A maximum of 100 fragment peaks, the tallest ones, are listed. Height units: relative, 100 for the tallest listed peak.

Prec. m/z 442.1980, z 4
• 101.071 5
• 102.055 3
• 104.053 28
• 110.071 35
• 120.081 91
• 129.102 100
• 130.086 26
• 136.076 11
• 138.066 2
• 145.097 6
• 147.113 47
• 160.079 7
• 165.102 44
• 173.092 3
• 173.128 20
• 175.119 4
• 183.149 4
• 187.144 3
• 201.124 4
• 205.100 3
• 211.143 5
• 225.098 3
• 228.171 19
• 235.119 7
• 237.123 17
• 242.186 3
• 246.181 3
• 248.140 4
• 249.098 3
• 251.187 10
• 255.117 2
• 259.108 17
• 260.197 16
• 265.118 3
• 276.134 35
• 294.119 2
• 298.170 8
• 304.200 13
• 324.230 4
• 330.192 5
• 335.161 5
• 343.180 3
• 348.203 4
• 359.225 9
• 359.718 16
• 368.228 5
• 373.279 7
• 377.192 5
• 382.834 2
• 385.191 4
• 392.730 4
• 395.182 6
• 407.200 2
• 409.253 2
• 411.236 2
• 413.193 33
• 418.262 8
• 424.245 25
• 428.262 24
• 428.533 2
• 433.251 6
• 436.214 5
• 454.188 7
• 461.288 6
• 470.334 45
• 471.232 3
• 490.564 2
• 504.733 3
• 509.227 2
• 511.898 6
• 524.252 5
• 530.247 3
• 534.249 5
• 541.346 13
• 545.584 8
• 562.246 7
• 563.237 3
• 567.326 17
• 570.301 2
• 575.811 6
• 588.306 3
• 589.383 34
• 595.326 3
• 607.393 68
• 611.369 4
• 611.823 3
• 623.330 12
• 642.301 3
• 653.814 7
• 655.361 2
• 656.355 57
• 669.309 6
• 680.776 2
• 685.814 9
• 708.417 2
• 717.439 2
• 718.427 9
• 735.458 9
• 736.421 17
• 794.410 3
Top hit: MTYSHEVEHM[Oxidation]C[Carbamidomethyl]VVK 0.98
PTMs: oxidation on M10 and carbamidomethylation on C11
Elemental formula: C74H116N20O24S3
Mass error: -0.3 ppm
Explained intensity: 27%
Backbone bonds with an ion: 7 of 13
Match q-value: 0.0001
Observed mass: 1764.763 Da
Stretches of unproven order: H5-C11
Fragment ions: imm E = 102.055, imm M = 104.053, imm H = 110.071, y1-H2O = 129.102, y1-NH3 = 130.086, imm Y = 136.076, y1 = 147.113, y3++ = 173.128, a2 = 205.100, y2-H2O = 228.171, y2 = 246.181, y10+++ = 428.533, y12+++ = 511.898, y13+++ = 545.584, y10++ = 642.301, y11-CH4SO++ = 653.814, y11++ = 685.814

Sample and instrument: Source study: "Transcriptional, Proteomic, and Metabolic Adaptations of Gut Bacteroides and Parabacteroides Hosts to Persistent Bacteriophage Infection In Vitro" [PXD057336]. The digesting enzyme was trypsin. Which instrument and fragmentation? Orbitrap Exploris 480 and HCD.